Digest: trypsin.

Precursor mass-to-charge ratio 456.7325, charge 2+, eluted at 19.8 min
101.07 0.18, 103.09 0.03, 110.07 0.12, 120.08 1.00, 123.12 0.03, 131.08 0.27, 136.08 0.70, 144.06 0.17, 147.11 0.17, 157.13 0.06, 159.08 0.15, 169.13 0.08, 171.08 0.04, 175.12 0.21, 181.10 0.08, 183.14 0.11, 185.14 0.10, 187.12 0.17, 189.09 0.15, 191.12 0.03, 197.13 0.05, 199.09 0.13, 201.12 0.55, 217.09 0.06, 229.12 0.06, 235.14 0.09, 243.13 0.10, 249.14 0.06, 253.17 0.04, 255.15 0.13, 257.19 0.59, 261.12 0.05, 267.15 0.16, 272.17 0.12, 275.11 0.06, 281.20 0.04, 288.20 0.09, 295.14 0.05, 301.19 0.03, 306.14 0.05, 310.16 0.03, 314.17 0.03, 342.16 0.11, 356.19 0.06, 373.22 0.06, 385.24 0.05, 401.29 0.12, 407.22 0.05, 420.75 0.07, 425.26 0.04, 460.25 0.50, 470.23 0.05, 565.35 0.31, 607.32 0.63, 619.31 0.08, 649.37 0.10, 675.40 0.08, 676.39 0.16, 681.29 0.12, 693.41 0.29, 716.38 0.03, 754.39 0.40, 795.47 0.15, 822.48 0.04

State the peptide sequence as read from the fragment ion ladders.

Precursor (2+) at m/z 456.7325: neutral mass 911.450 Da.

We read the y series from the C-terminus, starting from water plus a proton (19.018):
y1 175.12: +156.10 = R
y2 272.17: +97.05 = P
y3 373.22: +101.05 = T
y4 460.25: +87.03 = S
y5 607.32: +147.07 = F
y6 754.39: +147.07 = F
What remains between the final y ion and the whole peptide (MH+)? 158.07 = a gap, perhaps A + S, or G + T

Take a proton (1.007) as the start and read the b series from the N-terminus:
b2 159.08: +158.07 = a gap, perhaps A + S, or G + T
b3 306.14: +147.06 = F

Combined: [158.07]FFSTPR. These steps give only the mass of each gap.

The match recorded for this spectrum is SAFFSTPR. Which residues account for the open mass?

The gap of 158.07 is SA, calculated 158.069.
Whole peptide: calculated 911.450 Da, measured 911.450.

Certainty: secure
Fragment matches:
120.08: Imm-F
607.32: y(5)
460.25: y(4)
754.39: y(6)
131.08: a(2)
175.12: y(1)
159.08: b(2)
255.15: y(2)-NH3
272.17: y(2)
356.19: y(3)-NH3
373.22: y(3)
306.14: b(3)